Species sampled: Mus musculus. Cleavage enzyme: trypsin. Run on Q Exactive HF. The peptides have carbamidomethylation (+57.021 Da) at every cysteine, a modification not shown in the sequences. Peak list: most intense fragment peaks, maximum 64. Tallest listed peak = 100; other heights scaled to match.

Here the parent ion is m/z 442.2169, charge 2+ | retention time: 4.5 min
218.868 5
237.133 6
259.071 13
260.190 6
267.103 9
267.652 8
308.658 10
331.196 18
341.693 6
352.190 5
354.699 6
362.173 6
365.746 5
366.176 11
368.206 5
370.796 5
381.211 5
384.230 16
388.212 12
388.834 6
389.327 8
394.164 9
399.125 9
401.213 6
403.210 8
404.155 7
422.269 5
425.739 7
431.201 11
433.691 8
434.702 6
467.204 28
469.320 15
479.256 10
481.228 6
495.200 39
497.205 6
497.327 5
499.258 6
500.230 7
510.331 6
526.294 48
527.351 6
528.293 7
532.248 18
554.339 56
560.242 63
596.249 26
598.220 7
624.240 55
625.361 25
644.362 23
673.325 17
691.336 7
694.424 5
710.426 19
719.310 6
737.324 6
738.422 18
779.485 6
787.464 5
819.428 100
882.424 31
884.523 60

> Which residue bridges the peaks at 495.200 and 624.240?
They sit 129.040 apart, and that matches glutamate (E) (residue mass 129.043).

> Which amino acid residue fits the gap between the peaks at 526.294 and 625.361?
The two peaks differ by 99.067; this matches valine (V), residue mass 99.068.

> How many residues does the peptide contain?
It contains 7 residues.

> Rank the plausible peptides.
[Gln->pyro-Glu]-QM[Oxidation]VHEIK
Confidence: 99%
Not ruled out: -

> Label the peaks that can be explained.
{"259.071": "b_2", "431.201": "b_4-CH4SO", "467.204": "a_4", "495.200": "b_4", "526.294": "y_4", "560.242": "b_5-CH4SO", "596.249": "a_5", "624.240": "b_5", "625.361": "y_5", "673.325": "b_6-CH4SO", "719.310": "b_6-H2O", "737.324": "b_6"}
Further peaks fit a co-eluting peptide: RLNIGPSK (2+), giving y_3 331.196, b_3 384.230, b_5 554.339, b_7 738.422